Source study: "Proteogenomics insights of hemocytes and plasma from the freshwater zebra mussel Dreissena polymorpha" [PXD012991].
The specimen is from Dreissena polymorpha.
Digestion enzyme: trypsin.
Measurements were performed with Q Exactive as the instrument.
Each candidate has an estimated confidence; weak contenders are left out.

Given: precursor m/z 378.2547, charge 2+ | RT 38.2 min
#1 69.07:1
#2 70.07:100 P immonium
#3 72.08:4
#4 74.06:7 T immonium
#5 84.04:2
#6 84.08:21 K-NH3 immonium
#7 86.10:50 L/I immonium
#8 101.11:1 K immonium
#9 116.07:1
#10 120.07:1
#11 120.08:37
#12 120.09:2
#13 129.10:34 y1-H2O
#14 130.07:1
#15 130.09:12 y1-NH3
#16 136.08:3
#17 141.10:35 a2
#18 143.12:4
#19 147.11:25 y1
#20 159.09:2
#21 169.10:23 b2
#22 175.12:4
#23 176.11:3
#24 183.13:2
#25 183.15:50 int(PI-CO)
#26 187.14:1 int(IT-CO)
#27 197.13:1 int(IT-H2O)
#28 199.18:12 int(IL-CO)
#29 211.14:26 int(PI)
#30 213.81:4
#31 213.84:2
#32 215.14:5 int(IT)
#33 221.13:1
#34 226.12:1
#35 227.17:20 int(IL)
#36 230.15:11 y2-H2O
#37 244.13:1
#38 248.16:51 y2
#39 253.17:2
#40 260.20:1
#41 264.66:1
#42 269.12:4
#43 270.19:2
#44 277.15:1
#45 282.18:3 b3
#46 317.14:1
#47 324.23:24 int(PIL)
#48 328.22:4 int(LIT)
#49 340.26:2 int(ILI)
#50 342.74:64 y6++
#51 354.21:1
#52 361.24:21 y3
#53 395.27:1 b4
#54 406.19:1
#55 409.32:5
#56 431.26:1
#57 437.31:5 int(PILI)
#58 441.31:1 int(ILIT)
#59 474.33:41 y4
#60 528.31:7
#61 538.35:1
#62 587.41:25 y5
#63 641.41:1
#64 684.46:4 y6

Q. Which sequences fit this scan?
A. APILITK
Est. probability: 0.99
Other possibilities: nothing close

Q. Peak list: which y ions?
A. y1, y2, y3, y4, y5 and y6.